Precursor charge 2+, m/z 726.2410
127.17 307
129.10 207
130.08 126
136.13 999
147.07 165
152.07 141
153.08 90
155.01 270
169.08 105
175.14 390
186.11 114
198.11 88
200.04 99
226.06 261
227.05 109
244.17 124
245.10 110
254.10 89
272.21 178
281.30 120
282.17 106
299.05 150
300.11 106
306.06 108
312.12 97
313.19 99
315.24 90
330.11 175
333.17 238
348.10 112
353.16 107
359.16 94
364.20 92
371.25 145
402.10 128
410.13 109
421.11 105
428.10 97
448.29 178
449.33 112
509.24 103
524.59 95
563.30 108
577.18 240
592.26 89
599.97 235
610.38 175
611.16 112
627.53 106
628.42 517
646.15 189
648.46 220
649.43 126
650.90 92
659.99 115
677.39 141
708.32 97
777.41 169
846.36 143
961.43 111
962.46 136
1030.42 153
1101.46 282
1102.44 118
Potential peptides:
1. GPAS(+79.97)DS(+79.97)EAEDASR: 99%
Chemical formula: C49H80N16O31P2
Intensity explained: 29%
Bonds covered: 7 of 12
Source protein: Protein IWS1 homolog (Iws1, Q8C1D8)
Protein positions: 258-270
Neutral mass: 1450.467 Da
Order not shown by the fragments: G1-P2, S4-S6, A8-E9, A11-S12
Peak identities: 175.14: y1, 333.17: y3, 448.29: y4, 648.46: y6, 777.41: y7, 155.01: b2, 226.06: b3, 244.17: y2-H2O, 846.36: y8-H3PO4, 961.43: y9-H3PO4, 410.13: b5-H3PO4, 127.17: a2, 198.11: a3, 577.18: y5 or b6-H3PO4, 677.39: p-H3PO4^2

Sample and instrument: Sample species: Mus musculus. Which instrument? Orbitrap Fusion Lumos. Expect fragment mass errors of up to 0.5 m/z.